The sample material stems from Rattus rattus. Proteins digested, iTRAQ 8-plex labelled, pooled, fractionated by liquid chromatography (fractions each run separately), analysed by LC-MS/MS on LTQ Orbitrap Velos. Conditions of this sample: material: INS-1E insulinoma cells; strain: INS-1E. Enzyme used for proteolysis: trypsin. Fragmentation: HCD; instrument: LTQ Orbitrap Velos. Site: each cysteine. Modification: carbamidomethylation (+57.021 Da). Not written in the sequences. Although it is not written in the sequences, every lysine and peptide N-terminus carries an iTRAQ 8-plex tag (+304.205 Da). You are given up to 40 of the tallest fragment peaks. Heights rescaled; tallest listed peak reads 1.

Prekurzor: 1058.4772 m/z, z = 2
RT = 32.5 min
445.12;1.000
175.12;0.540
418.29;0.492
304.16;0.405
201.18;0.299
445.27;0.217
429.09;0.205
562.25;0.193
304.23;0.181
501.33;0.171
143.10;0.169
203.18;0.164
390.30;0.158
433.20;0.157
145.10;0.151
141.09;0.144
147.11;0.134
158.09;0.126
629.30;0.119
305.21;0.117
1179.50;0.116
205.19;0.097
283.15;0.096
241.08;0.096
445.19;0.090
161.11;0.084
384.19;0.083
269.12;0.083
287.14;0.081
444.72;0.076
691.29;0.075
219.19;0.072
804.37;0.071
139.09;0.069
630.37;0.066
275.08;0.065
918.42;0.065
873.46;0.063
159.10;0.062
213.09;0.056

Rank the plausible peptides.
LM(ox)EQDTCNLEEEER
Probability: 99%
Runners-up: none in contention

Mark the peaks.
* 158.09 = y1-NH3+
* 175.12 = y1+
* 287.14 = y2-NH3+
* 304.16 = y2+
* 305.21 = intact tag
* 390.30 = a1+
* 418.29 = b1+
* 433.20 = y3+
* 501.33 = b2-CH4SO+
* 562.25 = y4+
* 630.37 = b3-CH4SO+
* 691.29 = y5+
* 804.37 = y6+
* 873.46 = b5-CH4SO+
* 918.42 = y7+
* 1179.50 = y9+

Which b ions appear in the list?
b1.